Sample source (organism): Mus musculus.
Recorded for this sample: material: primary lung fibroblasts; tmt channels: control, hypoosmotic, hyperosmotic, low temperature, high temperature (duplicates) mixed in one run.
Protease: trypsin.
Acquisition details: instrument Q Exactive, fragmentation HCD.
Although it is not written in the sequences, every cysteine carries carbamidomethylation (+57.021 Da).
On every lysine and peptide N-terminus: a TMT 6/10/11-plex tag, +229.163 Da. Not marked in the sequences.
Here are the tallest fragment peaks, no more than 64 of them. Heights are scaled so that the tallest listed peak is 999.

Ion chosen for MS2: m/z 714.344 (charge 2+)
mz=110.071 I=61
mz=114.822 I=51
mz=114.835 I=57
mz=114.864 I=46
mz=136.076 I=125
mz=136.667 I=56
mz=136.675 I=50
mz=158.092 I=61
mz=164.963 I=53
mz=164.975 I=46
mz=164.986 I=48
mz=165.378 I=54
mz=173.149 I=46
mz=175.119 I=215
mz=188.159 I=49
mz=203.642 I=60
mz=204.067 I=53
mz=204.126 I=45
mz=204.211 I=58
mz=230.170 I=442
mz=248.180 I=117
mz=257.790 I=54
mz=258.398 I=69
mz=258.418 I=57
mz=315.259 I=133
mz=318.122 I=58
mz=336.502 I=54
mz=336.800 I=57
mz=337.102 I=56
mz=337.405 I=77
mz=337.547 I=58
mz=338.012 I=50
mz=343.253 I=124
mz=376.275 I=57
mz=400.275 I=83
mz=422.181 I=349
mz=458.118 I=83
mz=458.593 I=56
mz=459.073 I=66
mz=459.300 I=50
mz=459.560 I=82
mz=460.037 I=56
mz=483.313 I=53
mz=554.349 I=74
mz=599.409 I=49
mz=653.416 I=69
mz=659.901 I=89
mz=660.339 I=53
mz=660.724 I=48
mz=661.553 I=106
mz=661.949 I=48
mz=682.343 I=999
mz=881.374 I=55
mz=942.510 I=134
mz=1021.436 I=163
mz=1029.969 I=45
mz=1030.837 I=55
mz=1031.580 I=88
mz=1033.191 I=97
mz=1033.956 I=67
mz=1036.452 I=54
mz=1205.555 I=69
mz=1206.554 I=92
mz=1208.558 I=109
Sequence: LGM(ox)AVSSDSCR
P(correct): 0.99
Formula: C53[13C]4H99N16[15N]O21S2
Theoretical neutral mass: 1426.6747 Da
Bond coverage: 5 of 10
Organism: Mus musculus
Observed mass: 1426.673 Da
Peaks accounted for: 158.092: y1-NH3; 175.119: y1; 230.170: whole tag; 315.259: a1; 318.122: y2-NH3; 343.253: b1; 400.275: b2; 422.181: y3; 483.313: b3-CH4SO; 554.349: b4-CH4SO; 653.416: b5-CH4SO; 682.343: p-CH4SO^2; 881.374: y8; 942.510: b8-CH4SO; 1021.436: y10-CH4SO